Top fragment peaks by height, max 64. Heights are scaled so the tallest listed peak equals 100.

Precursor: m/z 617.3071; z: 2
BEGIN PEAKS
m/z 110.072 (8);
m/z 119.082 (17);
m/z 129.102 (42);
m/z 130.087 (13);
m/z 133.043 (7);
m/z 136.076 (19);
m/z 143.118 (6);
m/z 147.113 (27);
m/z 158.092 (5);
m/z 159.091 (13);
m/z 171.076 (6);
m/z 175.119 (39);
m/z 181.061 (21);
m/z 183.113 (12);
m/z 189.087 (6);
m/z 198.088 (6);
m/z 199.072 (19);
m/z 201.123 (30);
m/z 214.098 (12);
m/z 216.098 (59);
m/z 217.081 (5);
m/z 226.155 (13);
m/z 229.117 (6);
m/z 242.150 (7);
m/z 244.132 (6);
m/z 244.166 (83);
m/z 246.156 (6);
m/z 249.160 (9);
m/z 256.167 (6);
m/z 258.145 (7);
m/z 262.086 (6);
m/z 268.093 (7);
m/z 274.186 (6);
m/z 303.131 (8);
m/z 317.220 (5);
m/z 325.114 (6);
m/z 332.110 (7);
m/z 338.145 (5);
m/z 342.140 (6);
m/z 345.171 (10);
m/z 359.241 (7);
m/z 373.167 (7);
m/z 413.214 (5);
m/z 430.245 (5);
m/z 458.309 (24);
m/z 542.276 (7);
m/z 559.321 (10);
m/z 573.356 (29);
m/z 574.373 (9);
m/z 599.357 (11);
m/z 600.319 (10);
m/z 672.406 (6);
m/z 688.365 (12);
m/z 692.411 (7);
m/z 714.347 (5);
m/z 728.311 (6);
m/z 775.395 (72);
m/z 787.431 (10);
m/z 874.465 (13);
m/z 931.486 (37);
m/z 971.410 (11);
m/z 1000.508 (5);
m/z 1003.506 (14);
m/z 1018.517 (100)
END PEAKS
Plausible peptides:
  SQSGVSDDVLAR, very high
Modified residues: none
Elemental formula: C49H84N16O21
Bonds covered: 9 of 11
Organism: Tenebrio molitor
Order not fixed by the main ion series: S1-Q2
Ions assigned: 1018.517 y10 | 775.395 y7 | 216.098 b2 | 175.119 y1 | 931.486 y9 | 458.309 y4 | 199.072 b2-NH3 | 874.465 y8 | 688.365 y6 | 303.131 b3 | 359.241 y3 | 246.156 y2 | 198.088 b2-H2O | 342.140 b4-H2O | 1000.508 y10-H2O | 158.092 y1-NH3

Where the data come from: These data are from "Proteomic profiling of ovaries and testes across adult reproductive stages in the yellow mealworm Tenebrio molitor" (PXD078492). Species of origin: Tenebrio molitor. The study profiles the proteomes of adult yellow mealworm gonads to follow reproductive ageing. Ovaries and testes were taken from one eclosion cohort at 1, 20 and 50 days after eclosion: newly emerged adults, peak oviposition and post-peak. The sample: material: ovary; time: 1 days post-eclosion. Peptides were produced with trypsin as the protease. Fragmentation was carried out by HCD, with Q Exactive HF as the instrument.